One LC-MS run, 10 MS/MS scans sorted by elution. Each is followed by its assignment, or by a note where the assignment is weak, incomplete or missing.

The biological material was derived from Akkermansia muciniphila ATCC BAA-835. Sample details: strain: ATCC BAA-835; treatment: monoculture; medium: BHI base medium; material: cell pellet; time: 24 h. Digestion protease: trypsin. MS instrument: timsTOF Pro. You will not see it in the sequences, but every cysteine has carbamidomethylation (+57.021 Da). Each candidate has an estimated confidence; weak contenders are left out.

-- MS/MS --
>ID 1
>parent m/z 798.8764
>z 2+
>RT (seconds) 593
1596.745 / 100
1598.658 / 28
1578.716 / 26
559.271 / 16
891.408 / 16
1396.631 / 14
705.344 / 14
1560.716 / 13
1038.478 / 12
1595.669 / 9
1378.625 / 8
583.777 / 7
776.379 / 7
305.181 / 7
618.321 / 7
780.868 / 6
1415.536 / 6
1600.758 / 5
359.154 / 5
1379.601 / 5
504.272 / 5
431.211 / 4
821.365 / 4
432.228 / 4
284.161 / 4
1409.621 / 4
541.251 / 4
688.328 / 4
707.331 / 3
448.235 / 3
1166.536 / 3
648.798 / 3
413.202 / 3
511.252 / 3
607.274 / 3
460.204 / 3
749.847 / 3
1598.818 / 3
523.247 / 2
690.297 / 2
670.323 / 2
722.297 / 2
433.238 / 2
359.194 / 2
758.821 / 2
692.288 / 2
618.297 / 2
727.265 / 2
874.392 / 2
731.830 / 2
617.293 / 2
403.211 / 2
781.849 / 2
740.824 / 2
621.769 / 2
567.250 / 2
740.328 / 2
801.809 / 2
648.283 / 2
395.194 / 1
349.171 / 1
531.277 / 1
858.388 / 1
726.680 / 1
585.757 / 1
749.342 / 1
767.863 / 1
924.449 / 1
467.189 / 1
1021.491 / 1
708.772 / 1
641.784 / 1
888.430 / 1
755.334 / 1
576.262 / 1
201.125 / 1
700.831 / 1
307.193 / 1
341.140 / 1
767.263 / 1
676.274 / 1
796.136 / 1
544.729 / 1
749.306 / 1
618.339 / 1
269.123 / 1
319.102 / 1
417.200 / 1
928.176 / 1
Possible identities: no peptide assigned

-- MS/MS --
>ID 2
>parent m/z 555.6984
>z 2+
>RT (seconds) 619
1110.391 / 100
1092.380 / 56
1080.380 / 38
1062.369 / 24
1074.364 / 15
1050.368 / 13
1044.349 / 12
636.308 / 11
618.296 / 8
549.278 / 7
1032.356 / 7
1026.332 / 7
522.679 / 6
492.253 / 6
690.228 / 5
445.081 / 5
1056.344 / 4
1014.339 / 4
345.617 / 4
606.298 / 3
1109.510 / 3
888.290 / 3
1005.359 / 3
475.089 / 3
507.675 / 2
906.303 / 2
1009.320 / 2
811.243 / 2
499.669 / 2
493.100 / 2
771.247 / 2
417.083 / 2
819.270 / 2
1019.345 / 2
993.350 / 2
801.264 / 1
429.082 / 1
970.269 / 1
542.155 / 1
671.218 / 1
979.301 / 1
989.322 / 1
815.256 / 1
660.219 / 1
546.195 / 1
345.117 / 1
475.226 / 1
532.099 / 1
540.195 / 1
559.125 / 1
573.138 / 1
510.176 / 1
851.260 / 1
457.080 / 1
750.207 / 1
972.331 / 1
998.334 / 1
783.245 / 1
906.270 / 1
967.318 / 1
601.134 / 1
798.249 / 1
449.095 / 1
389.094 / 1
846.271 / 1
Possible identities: no reliable match

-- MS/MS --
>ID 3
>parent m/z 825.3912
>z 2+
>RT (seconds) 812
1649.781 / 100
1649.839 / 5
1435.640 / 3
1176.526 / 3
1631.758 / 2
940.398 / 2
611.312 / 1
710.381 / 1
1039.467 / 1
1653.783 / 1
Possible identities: unassigned

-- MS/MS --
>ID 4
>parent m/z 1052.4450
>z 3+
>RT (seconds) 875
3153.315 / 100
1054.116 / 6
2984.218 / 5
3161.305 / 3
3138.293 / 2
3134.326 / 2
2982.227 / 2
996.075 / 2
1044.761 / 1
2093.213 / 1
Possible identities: not identified

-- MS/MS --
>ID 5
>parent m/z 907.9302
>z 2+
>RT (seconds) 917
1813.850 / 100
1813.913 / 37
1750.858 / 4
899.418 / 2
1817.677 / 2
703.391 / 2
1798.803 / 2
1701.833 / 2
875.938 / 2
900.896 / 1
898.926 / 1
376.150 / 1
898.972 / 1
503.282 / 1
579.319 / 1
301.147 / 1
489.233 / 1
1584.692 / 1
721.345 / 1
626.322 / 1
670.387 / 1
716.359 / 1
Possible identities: unassigned

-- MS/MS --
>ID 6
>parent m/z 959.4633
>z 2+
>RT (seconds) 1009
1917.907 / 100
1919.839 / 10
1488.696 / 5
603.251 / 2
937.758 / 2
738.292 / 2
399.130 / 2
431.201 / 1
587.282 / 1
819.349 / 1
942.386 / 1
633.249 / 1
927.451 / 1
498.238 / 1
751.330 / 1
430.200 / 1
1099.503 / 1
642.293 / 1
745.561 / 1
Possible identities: {"TAAWPKDEAEMQQVWK": 0.60, "something unlisted": 0.40}
Peaks accounted for:
b4	430.200
b10	1099.503
y12	1488.696
precursor	1917.907

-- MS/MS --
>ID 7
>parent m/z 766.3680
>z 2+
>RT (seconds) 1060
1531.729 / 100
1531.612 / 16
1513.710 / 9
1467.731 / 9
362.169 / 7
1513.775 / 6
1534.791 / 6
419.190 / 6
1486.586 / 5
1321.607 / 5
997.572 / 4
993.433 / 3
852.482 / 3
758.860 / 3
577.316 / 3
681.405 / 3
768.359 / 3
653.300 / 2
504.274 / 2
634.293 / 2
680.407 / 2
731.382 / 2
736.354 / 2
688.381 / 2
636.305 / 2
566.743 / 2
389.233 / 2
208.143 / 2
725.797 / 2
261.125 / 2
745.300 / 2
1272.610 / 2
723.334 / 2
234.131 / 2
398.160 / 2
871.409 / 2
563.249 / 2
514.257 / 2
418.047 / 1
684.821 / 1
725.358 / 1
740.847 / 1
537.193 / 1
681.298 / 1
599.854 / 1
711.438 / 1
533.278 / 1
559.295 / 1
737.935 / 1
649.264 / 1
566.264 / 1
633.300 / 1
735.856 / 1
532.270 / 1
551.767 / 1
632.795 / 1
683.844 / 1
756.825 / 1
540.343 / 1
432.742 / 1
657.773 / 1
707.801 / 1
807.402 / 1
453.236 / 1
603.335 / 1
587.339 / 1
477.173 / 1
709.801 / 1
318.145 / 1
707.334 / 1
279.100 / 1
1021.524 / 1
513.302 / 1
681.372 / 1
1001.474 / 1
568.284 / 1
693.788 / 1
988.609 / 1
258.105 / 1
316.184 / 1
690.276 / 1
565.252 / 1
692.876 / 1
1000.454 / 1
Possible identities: no reliable match

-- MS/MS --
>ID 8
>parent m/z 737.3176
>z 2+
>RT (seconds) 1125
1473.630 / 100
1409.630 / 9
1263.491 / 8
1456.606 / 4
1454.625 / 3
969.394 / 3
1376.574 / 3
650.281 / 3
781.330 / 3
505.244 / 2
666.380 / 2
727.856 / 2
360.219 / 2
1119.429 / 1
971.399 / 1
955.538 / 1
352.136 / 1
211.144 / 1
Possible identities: {"YDLIGDM[+15.9949]CVESR": 0.45, "something unlisted": 0.55}
Peaks accounted for:
y5	650.281
y8	969.394
precursor	1473.630

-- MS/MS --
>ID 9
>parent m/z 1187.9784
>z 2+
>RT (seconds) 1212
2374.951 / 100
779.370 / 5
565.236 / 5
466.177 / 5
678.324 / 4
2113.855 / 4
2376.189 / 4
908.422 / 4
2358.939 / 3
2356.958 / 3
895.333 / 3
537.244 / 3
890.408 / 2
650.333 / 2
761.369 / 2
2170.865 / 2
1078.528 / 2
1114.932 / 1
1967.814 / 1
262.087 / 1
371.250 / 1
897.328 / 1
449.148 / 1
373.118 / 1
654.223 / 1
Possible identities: no confident match

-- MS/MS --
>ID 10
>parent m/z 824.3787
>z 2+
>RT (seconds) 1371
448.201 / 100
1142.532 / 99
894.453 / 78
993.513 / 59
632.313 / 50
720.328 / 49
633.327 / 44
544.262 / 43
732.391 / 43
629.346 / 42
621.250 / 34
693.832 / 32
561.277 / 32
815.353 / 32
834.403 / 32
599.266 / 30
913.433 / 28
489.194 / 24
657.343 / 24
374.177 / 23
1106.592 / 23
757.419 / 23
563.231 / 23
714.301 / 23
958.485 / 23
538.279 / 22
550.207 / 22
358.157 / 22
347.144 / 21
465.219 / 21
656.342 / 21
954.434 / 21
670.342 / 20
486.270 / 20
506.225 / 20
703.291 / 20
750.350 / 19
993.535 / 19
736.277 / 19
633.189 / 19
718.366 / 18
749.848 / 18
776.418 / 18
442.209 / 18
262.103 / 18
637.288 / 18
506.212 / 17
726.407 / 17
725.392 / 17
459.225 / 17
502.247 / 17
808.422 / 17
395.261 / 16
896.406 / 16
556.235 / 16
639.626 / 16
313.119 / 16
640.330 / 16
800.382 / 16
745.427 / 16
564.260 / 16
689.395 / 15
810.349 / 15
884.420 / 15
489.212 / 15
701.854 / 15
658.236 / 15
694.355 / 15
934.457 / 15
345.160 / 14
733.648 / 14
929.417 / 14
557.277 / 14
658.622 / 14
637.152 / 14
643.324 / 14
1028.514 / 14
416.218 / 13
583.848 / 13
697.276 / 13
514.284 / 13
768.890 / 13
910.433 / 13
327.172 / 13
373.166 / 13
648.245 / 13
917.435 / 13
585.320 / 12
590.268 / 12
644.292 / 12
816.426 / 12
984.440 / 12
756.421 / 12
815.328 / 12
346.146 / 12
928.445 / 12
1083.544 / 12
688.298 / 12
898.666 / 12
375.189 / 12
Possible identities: no peptide assigned